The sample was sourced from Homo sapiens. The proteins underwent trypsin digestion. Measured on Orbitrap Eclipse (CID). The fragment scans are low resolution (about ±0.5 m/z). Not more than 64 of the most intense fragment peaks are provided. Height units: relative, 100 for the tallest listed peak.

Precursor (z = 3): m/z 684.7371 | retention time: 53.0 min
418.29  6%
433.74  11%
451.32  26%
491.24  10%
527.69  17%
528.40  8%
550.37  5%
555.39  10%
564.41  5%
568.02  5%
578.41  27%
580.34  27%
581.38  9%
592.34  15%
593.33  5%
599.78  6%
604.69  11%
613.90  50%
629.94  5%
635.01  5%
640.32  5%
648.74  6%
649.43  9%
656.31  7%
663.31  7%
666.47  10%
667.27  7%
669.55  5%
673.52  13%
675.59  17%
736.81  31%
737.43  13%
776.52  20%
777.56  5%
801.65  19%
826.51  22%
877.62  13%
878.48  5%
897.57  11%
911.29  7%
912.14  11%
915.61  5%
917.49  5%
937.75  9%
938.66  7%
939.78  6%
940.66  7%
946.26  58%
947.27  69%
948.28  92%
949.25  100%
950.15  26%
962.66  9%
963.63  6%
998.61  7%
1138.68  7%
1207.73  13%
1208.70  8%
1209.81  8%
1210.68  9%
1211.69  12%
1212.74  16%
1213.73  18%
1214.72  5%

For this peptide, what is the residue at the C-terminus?
Lysine, i.e. K.

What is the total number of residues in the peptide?
It contains 10 residues.

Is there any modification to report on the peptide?
Yes, as follows: a TMTpro tag on the N-terminus, a TMTpro tag on K1 and a TMTpro tag on K10.

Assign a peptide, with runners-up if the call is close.
1. [TMTpro]-K[TMTpro]EGMTAFVEK[TMTpro] (99%)

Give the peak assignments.
b2^2 at 433.74; y1 at 451.32; b5^2 at 578.41; y2 at 580.34; y2 isotope at 581.38; b6^2 at 613.90; b8^2 at 736.81; b1 at 737.43; b9^2 at 801.65; y4 at 826.51; y5 at 897.57; y6 at 998.61; b5-NH3 at 1138.68

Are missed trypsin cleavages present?
The sequence shows 1: after K1.

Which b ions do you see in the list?
b1, b2, b5, b6, b8 and b9.

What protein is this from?
Enoyl-CoA hydratase, mitochondrial (ECHS1, P30084), residues 273 to 282.